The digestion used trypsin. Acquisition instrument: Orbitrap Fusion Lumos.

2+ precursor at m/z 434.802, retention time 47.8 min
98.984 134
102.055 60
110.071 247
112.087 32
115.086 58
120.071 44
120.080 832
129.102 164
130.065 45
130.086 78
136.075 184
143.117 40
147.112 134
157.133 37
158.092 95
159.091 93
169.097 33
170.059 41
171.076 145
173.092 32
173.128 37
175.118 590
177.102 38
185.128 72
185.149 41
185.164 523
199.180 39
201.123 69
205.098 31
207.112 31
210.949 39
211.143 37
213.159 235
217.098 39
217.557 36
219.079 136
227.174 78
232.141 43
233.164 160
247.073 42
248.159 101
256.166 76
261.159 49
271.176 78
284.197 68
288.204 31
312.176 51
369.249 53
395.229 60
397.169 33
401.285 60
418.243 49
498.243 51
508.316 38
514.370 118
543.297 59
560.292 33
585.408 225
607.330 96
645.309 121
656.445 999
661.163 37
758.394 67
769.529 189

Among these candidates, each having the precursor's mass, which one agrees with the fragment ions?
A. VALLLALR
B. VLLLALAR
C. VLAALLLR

Choice C (VLAALLLR).

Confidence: 99%
Peaks accounted for: 112.09 = immonium R-NH3; 157.13 = internal-LA-CO; 158.09 = y_1-NH3; 175.12 = y_1; 185.13 = internal-LA; 185.16 = a_2; 199.18 = internal-LL-CO; 213.16 = b_2; 227.17 = internal-LL; 256.17 = internal-LAA; 271.18 = y_2-NH3; 284.20 = b_3; 288.20 = y_2; 369.25 = internal-LAAL; 401.29 = y_3; 514.37 = y_4; 585.41 = y_5; 656.45 = y_6; 769.53 = y_7